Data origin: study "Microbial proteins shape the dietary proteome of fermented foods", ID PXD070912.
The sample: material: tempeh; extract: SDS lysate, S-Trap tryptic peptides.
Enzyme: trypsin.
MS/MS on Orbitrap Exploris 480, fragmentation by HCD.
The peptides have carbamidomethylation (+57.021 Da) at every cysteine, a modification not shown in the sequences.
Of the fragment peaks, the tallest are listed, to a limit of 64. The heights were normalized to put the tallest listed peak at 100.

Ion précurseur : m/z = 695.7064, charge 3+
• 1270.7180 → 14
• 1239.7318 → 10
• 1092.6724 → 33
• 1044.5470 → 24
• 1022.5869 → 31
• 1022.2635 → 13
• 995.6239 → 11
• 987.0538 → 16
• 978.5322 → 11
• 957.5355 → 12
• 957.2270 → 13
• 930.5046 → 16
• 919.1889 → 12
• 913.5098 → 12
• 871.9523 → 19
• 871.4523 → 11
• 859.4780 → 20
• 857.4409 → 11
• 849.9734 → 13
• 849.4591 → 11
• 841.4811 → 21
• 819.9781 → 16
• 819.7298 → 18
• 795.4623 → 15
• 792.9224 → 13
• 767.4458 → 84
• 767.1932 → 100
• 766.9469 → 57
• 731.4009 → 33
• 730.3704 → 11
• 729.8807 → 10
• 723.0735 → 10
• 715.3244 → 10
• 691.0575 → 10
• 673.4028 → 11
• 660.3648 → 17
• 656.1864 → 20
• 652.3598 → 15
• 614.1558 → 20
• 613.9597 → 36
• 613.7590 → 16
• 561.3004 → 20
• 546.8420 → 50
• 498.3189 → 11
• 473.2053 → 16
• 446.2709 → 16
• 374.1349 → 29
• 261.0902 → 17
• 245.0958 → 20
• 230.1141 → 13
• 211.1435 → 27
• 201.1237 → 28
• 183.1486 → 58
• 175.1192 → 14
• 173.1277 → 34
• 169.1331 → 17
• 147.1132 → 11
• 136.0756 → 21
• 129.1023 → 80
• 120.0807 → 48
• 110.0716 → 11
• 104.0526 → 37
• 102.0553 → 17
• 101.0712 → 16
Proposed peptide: (+42.01)-AMEVTQILLNAQAVDGTLR
Confidence in the match: very strong
Calculated monoisotopic mass: 2084.0936 Da; Precursor error: +1.8 ppm; Neutral mass: 2084.097 Da; Stretches of unproven order: A1-M2, T5-I7, G16-L18
Peak labels: 101.0712 is imm(Q), 102.0553 is imm(E), 104.0526 is imm(M), 175.1192 is y1, 245.0958 is b2, 374.1349 is b3, 446.2709 is y4, 473.2053 is b4, 561.3004 is y5, 660.3648 is y6, 731.4009 is y7, 859.4780 is y8, 930.5046 is y9, 1044.5470 is y10, 1270.7180 is y12